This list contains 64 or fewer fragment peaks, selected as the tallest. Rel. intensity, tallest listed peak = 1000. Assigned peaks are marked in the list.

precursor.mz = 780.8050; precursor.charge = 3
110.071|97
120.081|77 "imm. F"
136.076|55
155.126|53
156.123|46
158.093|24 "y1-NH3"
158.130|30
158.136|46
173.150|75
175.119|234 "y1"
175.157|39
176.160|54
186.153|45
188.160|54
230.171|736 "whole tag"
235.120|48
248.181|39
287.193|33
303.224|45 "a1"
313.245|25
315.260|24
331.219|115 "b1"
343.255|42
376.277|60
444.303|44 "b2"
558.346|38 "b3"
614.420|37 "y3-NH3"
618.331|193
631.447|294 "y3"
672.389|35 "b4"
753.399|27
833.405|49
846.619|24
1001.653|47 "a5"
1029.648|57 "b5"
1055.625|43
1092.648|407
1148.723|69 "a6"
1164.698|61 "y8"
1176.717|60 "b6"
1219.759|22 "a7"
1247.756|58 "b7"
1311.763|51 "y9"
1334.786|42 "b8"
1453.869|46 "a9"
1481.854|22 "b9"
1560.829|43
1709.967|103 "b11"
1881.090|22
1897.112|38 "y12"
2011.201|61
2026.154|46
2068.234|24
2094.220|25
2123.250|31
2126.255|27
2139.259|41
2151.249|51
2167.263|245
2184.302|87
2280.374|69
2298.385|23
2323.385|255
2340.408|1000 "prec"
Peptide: [TMT6plex]-TLNNK[TMT6plex]FASFIDK[TMT6plex]VR [99%]
PTMs: a TMT 6/10/11-plex tag on the N-terminus, a TMT 6/10/11-plex tag on K5 and a TMT 6/10/11-plex tag on K12
Formula: C99[13C]12H181N24[15N]3O27
Calculated monoisotopic mass: 2339.3934 Da
Explained intensity: 56%
Cleavages seen: 11 of 13
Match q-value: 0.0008
Precursor neutral mass: 2339.393 Da

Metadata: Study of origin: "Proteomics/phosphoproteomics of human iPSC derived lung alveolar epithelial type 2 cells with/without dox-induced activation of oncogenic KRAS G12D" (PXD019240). The sample analysed here came from Homo sapiens. Recorded for this sample: strain: iPSC line with NKX2-1 GFP and SFTPC tdTomato reporters; material: iPSC-derived alveolar epithelial type 2 cells; genotype: doxycycline-inducible KRAS G12D in AAVS1; extract: whole proteome; tmt mix: doxycycline vs vehicle. Digestion protease: trypsin. Instrument = Q Exactive HF-X. Charge deconvolution was applied to those fragments whose charge was readable.